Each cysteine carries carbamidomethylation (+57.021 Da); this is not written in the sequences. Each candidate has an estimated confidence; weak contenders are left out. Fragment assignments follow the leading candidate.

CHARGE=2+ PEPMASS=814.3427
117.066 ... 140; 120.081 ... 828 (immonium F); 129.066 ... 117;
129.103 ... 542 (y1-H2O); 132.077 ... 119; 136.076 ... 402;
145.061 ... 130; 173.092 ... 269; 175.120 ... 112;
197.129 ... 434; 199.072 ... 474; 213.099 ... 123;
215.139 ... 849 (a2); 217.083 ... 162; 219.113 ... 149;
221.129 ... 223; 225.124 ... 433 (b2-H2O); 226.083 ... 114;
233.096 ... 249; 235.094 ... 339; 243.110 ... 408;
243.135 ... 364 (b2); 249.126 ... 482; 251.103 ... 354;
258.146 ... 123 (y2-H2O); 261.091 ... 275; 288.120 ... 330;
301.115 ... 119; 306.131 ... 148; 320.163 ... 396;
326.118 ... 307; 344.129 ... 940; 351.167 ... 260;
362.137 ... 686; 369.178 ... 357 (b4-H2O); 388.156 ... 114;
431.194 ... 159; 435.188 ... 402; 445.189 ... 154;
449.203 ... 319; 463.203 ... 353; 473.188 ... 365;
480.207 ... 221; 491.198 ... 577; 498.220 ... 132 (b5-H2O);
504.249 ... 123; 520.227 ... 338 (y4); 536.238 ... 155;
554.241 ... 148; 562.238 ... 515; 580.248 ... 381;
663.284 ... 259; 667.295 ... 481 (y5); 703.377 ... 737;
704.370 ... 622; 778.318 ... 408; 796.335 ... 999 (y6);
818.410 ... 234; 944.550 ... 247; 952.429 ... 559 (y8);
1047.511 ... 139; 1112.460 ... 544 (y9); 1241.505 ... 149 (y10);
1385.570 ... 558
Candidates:
1. ELGSECGVEFDEEK [highly likely]
Mods: only the fixed ones; Elemental formula: C67H102N16O29S; Theoretical neutral mass: 1626.6719 Da; Precursor mass error: -0.7 ppm; Intensity explained: 30%; Backbone bonds with an ion: 7 of 13; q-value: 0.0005; Stretches of unproven order: E1-L2, G3-S4, G7-V8, D11-K14

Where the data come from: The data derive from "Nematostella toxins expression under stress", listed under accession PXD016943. Sampled organism(s): Nematostella vectensis. Sample conditions: material: whole polyps (3 females pooled); strain: North Carolina population; treatment: control (20 °C, normal conditions). Digest: trypsin. How were the spectra acquired? On Q Exactive, using HCD.